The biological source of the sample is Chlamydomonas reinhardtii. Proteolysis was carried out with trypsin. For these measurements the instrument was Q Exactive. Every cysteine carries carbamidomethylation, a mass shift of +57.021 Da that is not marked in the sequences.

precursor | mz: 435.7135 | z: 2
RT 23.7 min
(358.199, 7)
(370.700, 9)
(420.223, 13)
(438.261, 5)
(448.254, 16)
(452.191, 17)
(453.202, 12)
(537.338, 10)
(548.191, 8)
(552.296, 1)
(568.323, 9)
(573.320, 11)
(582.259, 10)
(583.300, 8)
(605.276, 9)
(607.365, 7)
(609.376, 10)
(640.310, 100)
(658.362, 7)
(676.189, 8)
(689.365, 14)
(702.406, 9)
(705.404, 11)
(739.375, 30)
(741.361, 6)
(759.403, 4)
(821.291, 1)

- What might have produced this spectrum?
  * MVGYCLK, probability 98%

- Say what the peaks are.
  {"y3": 420.223, "y4": 583.300, "y5": 640.310, "y6": 739.375}

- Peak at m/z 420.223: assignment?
  What appears at m/z 420.223 is y3, namely the last 3 residues (CLK), charge 1+.

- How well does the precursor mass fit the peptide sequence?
  m/z (calc) = 435.7142; error = -1.7 ppm.

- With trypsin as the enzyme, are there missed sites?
  There are none.

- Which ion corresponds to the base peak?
  The peak at m/z 640.310 comes from y5, that is, the last 5 residues (GYCLK), charge 1+.